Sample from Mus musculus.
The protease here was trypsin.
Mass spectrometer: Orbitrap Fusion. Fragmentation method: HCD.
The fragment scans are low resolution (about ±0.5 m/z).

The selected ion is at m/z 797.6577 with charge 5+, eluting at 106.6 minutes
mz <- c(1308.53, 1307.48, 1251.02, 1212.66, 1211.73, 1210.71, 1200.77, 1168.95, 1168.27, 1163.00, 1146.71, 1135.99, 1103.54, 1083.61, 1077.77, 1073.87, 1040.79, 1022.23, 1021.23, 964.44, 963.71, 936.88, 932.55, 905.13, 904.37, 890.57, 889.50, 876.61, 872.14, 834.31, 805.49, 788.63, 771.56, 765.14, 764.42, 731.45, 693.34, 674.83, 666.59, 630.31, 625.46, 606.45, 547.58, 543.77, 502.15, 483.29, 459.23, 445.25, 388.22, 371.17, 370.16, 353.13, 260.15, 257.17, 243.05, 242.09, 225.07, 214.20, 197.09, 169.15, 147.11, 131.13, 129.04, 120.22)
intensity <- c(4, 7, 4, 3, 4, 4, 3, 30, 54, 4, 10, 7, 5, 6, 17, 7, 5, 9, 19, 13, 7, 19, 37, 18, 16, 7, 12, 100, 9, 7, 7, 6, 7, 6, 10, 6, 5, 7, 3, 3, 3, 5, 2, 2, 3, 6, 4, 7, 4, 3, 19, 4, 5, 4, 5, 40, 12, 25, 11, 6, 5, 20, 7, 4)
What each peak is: {"147.11": "y1", "260.15": "y2", "388.22": "y3", "459.23": "y4", "606.45": "y5", "693.34": "y6", "889.50": "y8", "445.25": "y8^2", "1103.54": "y10", "764.42": "y20^3", "1168.27": "y31^3", "242.09": "b2", "370.16": "b3", "483.29": "b4", "129.04": "y1-H2O", "225.07": "b2-NH3", "353.13": "b3-NH3", "214.20": "a2", "1021.23": "y18^2 or b18-H2O^2", "1077.77": "y19^2 or b19-H2O^2", "120.22": "immonium F", "890.57": "y8 M+1"}
Call: LQQLPADFGRLVNLQHLDLLNNRLVTLPVSFAQLK [99%]
Calculated mass: 3983.2473 Da
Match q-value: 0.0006
From protein: Leucine-rich repeat-containing protein 59 (Lrrc59, Q922Q8)
Taxon: Mus musculus
Observed mass: 3983.252 Da
Residues whose order the peaks leave open: L1-Q2, P5-Q15, H16-V25, T26-L27, P28-V29